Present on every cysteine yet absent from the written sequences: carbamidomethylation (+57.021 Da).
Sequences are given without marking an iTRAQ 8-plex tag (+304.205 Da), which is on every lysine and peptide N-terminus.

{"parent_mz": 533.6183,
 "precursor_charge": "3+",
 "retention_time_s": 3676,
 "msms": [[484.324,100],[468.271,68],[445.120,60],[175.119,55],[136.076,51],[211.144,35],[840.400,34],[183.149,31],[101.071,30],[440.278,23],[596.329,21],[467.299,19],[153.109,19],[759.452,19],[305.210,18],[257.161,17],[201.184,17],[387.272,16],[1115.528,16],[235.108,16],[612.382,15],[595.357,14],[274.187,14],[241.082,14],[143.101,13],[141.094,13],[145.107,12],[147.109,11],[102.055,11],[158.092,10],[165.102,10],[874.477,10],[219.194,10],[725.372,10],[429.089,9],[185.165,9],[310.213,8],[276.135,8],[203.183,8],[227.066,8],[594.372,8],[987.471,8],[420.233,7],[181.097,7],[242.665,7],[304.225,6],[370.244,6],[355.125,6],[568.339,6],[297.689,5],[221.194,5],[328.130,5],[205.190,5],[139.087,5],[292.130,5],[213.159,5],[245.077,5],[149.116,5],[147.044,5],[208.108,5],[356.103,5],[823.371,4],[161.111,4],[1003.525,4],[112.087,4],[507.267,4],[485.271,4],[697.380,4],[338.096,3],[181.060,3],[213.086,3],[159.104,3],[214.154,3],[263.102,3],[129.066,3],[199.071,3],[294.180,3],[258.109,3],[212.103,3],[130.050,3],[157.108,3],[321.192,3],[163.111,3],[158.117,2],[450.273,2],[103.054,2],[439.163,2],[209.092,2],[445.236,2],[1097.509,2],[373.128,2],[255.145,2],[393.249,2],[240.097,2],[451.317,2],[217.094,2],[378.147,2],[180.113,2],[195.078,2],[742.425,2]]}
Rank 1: YQEDFQPLVR
Confidence: almost certain, 99%
Next best: none in contention
Modified residues: only the fixed ones | Mass error: -4.8 ppm | Share of listed intensity explained: 68% | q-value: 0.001 | Protein: Queuine tRNA-ribosyltransferase accessory subunit 2 (Qtrt2, A0A1W2Q6P4) | Protein positions: 354-363 | Precursor neutral mass: 1597.833 Da | Stretches of unproven order: none
Explained peaks:
484.324: y4
468.271: b1
175.119: y1
136.076: imm. Y
211.144: internal PL
840.400: b4
183.149: internal PL-CO
101.071: imm. Q
440.278: a1
596.329: b2
467.299: y4-NH3
759.452: y6
305.210: tag ion
257.161: y2-NH3
387.272: y3
1115.528: b6
235.108: internal DF-CO
612.382: y5
595.357: y5-NH3
274.187: y2
102.055: imm. E
158.092: y1-NH3
874.477: y7
725.372: b3
185.165: internal LV-CO
310.213: internal PLV
276.135: internal FQ
227.066: internal ED-H2O
987.471: b5
242.665: y4(2+)
370.244: y3-NH3
568.339: a2
213.159: internal LV
245.077: internal ED
823.371: b4-NH3
1003.525: y8
112.087: imm. R-NH3
697.380: a3
263.102: internal DF
258.109: internal QE
157.108: y1-H2O
1097.509: b6-H2O
240.097: internal QE-H2O
742.425: y6-NH3

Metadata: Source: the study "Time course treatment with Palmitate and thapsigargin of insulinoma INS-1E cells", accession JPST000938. This sample is of Rattus rattus origin. Sample conditions: material: INS-1E insulinoma cells; strain: INS-1E. Peptides were produced with trypsin as the protease. Fragment spectra were generated by HCD and measured on LTQ Orbitrap Velos.